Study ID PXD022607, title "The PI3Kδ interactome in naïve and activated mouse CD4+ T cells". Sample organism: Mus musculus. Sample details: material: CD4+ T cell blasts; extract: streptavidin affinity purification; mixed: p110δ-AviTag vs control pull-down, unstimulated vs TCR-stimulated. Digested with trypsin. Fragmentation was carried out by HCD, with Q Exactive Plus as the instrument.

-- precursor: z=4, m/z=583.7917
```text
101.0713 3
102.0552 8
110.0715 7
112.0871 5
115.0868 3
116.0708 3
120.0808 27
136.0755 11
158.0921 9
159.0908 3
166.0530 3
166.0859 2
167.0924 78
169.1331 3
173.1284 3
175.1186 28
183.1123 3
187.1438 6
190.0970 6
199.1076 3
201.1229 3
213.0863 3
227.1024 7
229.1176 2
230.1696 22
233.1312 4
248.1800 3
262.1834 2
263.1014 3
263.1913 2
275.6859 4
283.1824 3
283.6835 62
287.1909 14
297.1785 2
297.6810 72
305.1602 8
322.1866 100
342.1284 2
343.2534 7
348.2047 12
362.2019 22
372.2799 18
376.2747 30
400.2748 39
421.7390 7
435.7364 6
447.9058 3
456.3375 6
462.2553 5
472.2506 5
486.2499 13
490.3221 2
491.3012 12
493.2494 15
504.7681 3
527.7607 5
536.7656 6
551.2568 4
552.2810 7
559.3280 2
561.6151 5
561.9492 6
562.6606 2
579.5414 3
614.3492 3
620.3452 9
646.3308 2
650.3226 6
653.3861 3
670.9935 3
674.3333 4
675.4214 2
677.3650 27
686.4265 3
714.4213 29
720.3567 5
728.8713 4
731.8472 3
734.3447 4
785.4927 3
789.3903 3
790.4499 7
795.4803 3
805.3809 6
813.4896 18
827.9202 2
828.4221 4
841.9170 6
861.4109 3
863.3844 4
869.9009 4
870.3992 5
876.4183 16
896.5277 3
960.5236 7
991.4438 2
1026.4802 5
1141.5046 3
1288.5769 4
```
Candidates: {"[+229.1629]-GLH[+57.0215]EFDSLRDPEVNDFR": 0.90}
Modifications: a TMT 6/10/11-plex tag on the N-terminus and carbamidomethylation on H3
Chemical formula: C99[13C]4H155N28[15N]O33
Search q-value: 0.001
Ions assigned: {"y1+": 175.1186, "y2+": 322.1866, "y4+": 551.2568, "y5+": 650.3226, "y7+": 876.4183, "y8+": 991.4438, "y11++": 674.3333, "y12++": 731.8472, "y13++": 805.3809, "y14++": 869.9009, "b1+": 287.1909, "b2+": 400.2748, "b3++": 297.6810, "b4++": 362.2019, "b5++": 435.7364, "b6++": 493.2494, "b7++": 536.7656, "b9+++": 447.9058, "b10++": 728.8713, "b10+++": 486.2499, "b12++": 841.9170, "b12+++": 561.6151, "b15+++": 670.9935, "y1-NH3+": 158.0921, "y2-NH3+": 305.1602, "b7-H2O++": 527.7607, "b10-NH3++": 720.3567, "a2+": 372.2799, "int SL-CO": 173.1284, "int SL-H2O": 183.1123, "int PE-CO": 199.1076, "int SL": 201.1229, "int DP": 213.0863, "int PE": 227.1024, "int EV": 229.1176, "int FD": 263.1014, "int DPE": 342.1284, "int DSLR": 472.2506, "imm(E)": 102.0552, "imm(H)": 110.0715, "imm(R-NH3)": 112.0871, "imm(F)": 120.0808, "intact tag": 230.1696, "b12+++ iso1": 561.9492, "y14++ iso1": 870.3992}